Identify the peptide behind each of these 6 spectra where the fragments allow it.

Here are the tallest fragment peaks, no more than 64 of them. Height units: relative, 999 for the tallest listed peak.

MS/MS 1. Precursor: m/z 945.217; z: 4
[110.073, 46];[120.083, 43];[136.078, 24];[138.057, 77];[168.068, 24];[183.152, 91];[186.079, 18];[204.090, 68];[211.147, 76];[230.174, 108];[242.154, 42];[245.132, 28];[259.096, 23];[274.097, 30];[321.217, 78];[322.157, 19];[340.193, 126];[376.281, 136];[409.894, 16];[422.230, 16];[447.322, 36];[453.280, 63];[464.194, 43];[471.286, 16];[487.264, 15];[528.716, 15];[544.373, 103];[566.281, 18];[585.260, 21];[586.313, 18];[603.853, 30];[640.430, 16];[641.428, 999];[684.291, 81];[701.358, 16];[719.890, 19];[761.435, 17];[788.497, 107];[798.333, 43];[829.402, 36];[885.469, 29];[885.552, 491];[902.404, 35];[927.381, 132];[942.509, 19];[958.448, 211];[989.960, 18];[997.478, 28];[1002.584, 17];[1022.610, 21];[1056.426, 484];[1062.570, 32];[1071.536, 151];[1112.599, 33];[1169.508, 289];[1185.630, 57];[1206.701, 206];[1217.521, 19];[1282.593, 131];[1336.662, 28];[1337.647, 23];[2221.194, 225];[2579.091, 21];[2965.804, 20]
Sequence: (tmt)-AS(ph)TDNEELLQFPLELC(cam)SDSLPSHPFPPAK(tmt)
Confidence: likely, 65%
Other contenders: (tmt)-AST(ph)DNEELLQFPLELC(cam)SDSLPSHPFPPAK(tmt), long shot, 35%
Too few site-determining ions to place the modification firmly.
Explained peaks, assuming the first: 641.428 y4, 885.552 y6, 1056.426 b7, 1169.508 b8, 2221.194 y18, 958.448 b7-H3PO4, 1206.701 y9, 1071.536 b8-H3PO4, 376.281 y1, 927.381 b6, 1282.593 b9, 340.193 internal-PLE, 230.174 whole tag, 788.497 y5, 544.373 y3, 183.152 internal-PL-CO, 684.291 b4, 321.217 y4²⁺, 211.147 internal-PL, 453.280 internal-PLEL, 110.073 H immonium, 120.083 F immonium, 798.333 b5, 242.154 internal-LQ, 829.402 b6-H3PO4, 447.322 y2, 1062.570 y17²⁺, 603.853 y9²⁺, 245.132 internal-FP, 259.096 internal-EE, 1022.610 y7, 322.157 internal-PSH, 566.281 internal-PSHPF, 586.313 b4-H3PO4, 761.435 y12²⁺, 471.286 b3-H3PO4, 487.264 internal-FPLE

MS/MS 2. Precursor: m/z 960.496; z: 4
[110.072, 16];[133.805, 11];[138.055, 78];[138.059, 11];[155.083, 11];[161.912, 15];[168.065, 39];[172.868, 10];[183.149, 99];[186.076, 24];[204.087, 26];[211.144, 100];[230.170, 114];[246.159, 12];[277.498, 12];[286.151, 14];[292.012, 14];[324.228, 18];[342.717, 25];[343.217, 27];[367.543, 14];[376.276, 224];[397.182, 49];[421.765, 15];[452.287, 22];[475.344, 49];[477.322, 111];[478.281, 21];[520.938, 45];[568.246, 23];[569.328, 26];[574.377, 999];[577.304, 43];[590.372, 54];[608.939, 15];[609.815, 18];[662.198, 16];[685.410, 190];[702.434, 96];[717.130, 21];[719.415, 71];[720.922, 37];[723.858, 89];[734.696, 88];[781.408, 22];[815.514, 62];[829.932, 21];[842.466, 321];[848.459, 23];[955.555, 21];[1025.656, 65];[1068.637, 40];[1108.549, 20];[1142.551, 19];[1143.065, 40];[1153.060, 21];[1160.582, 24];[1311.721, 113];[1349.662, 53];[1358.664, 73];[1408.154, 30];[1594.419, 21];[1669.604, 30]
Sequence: (tmt)-RGAAAADLLSSS(ph)PESQHGGTQSPGGGQPLLQPTK(tmt)
Confidence: long shot, 30%
Other contenders: (tmt)-RGAAAADLLS(ph)SSPESQHGGTQSPGGGQPLLQPTK(tmt), long shot, 25%; (tmt)-RGAAAADLLSSSPESQHGGTQS(ph)PGGGQPLLQPTK(tmt), long shot, 20%; (tmt)-RGAAAADLLSS(ph)SPESQHGGTQSPGGGQPLLQPTK(tmt), long shot, 5%
Too few site-determining ions to place the modification firmly.
Explained peaks, assuming the first: 574.377 y3, 842.466 b7, 376.276 y1, 685.410 y4-NH3, 230.170 whole tag, 1311.721 b12-H3PO4, 477.322 y2, 211.144 internal-PL, 183.149 internal-PL-CO, 702.434 y4, 1358.664 b27-H3PO4²⁺, 1025.656 y7, 815.514 y5, 397.182 internal-PGGGQ, 1068.637 b9, 569.328 b10-H2O²⁺, 342.717 y4-H2O²⁺, 1160.582 b22-H3PO4²⁺, 452.287 internal-QPLL, 478.281 b8²⁺, 955.555 b8, 324.228 internal-PLL, 110.072 H immonium, 155.083 internal-PG

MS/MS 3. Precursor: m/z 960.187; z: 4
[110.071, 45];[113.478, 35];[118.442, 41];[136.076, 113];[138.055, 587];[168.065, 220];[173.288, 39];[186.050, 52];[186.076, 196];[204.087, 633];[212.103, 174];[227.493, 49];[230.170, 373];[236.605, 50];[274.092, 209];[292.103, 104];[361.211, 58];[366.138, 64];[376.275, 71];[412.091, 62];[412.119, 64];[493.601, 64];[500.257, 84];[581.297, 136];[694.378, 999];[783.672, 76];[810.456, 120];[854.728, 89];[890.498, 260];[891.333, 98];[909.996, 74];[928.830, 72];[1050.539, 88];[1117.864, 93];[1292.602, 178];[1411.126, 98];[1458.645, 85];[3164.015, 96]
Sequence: (tmt)-MGYLPVQTVLEGDNM(ox)ETPASS(ph)PQLSHDDTHSR
Confidence: long shot, 30%
Other contenders: (tmt)-MGYLPVQTVLEGDNM(ox)ET(ph)PASSPQLSHDDTHSR, long shot, 15%; (tmt)-MGYLPVQT(ph)VLEGDNM(ox)ETPASSPQLSHDDTHSR, long shot, 5%; (tmt)-MGYLPVQTVLEGDNM(ox)ETPAS(ph)SPQLSHDDTHSR, long shot, 5%
Too few site-determining ions to place the modification firmly.
Explained peaks, assuming the first: 694.378 b4, 230.170 whole tag, 890.498 b6, 1292.602 y11, 581.297 b3, 136.076 Y immonium, 500.257 y4, 361.211 b1, 110.071 H immonium

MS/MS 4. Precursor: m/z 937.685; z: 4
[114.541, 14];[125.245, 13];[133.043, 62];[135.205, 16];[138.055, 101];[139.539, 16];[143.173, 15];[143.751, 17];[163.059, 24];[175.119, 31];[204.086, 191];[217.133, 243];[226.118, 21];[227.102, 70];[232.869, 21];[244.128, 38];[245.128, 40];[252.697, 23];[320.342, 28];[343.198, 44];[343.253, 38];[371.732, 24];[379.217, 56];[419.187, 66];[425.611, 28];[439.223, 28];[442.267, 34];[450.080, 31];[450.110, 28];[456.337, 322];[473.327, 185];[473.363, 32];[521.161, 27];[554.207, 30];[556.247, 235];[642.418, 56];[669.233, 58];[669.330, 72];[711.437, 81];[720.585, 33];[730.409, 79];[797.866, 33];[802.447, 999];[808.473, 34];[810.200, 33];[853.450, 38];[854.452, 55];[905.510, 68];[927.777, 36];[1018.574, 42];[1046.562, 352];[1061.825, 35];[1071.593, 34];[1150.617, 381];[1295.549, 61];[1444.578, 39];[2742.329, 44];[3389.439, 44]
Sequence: (tmt)-IIWC(cam)PFIPEESEDC(cam)C(cam)EESSPTVALLHEDR
Confidence: very likely, 90%
Modified residues: a TMT 6/10/11-plex tag on the N-terminus, carbamidomethylation on C4, carbamidomethylation on C14 and carbamidomethylation on C15 | Formula: C159[13C]4H248N39[15N]O55S3 | Intensity explained: 63%
Explained peaks: 802.447 b4, 1150.617 y10, 1046.562 b6, 456.337 b2, 217.133 internal-PF-CO, 556.247 y4, 669.330 y5, 227.102 internal-PE, 419.187 y3, 133.043 C(cam) immonium, 642.418 b3, 1018.574 a6, 245.128 internal-PF, 343.253 b1, 853.450 y7, 175.119 y1, 450.110 internal-C(cam)C(cam)E

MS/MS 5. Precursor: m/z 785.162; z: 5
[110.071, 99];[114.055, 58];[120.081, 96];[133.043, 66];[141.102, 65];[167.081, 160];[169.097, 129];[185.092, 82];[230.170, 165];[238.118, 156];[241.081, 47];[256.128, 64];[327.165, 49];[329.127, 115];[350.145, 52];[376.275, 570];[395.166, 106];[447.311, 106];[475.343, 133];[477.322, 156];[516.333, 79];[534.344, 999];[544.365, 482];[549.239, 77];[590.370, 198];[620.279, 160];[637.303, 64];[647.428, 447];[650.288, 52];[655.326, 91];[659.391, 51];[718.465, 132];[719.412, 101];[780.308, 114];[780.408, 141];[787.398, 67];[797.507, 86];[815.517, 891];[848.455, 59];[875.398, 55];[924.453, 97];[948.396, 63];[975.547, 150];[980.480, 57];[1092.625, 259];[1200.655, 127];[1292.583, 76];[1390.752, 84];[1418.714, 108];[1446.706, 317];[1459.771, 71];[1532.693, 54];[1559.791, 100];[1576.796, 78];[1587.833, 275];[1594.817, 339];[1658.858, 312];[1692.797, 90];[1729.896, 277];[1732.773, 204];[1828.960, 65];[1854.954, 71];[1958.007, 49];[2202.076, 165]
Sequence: (ac)-AEPSAATQSHSISSSSFGAEPSAPGGGGS(ph)PGAC(cam)PALGTK(tmt)
Confidence: toss-up, 50%
Other contenders: (ac)-AEPSAAT(ph)QSHSISSSSFGAEPSAPGGGGSPGAC(cam)PALGTK(tmt), long shot, 5%; (ac)-AEPSAATQSHS(ph)ISSSSFGAEPSAPGGGGSPGAC(cam)PALGTK(tmt), long shot, 5%
Too few site-determining ions to place the modification firmly.
Explained peaks, assuming the first: 534.344 y3, 815.517 y6, 376.275 y1, 647.428 y4, 1594.817 y16-H3PO4, 230.170 whole tag, 167.081 internal-PS-H2O, 238.118 internal-PSA-H2O, 477.322 y2, 975.547 y7, 718.465 y5, 169.097 internal-AP, 1200.655 y10, 329.127 internal-AC(cam)P, 110.071 H immonium, 120.081 F immonium, 1692.797 y16, 797.507 y6-H2O, 185.092 internal-PS, 516.333 y3-H2O, 1292.583 b13-NH3, 133.043 C(cam) immonium, 141.102 internal-AP-CO, 256.128 internal-PSA, 114.055 b1, 327.165 internal-PSAA

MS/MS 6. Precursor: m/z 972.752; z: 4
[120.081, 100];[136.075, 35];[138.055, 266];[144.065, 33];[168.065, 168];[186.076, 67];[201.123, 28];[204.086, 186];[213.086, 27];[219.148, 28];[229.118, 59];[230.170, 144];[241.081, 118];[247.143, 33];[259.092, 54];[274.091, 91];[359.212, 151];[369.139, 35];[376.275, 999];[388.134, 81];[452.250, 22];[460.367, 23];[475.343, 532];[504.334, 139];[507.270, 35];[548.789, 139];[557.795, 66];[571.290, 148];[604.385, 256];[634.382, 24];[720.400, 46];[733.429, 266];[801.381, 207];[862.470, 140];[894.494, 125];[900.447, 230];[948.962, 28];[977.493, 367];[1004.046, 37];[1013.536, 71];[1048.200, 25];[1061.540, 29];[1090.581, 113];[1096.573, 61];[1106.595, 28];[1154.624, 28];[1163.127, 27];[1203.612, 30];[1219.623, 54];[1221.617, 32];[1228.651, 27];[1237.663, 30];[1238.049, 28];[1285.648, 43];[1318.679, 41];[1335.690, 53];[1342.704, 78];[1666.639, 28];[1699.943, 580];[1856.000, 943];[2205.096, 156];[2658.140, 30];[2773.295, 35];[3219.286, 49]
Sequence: (tmt)-EPDTEVITVEK(tmt)SS(ph)PATSLFVELDEEEVK(tmt)
Confidence: likely, 70%
Other contenders: (tmt)-EPDTEVITVEK(tmt)S(ph)SPATSLFVELDEEEVK(tmt), long shot, 20%
Too few site-determining ions to place the modification firmly.
Explained peaks, assuming the first: 376.275 y1, 1856.000 b13-H3PO4, 1699.943 b11, 475.343 y2, 977.493 y6, 733.429 y4, 604.385 y3, 900.447 b6, 801.381 b5, 2205.096 b16-H2O, 359.212 b1, 571.290 b3, 230.170 whole tag, 862.470 y5, 241.081 internal-EE-H2O, 1090.581 y7, 120.081 F immonium, 388.134 internal-EEE, 1342.704 b10, 1013.536 b7, 1096.573 b8-H2O, 229.118 internal-EV, 1219.623 y8, 259.092 internal-EE, 1285.648 b19²⁺, 1318.679 y9, 247.143 internal-FV, 1203.612 b18-NH3²⁺, 1061.540 b15²⁺, 201.123 internal-TV, 219.148 internal-FV-CO, 213.086 internal-PD, 1163.127 b18-H3PO4²⁺

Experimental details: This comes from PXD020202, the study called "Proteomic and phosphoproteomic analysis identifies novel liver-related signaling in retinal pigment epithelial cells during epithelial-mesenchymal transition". Taxonomy: Homo sapiens. Enzyme used for proteolysis: trypsin. Spectra were acquired on Q Exactive. Processing: isotope clusters collapsed and converted to charge 1; other peaks left as measured.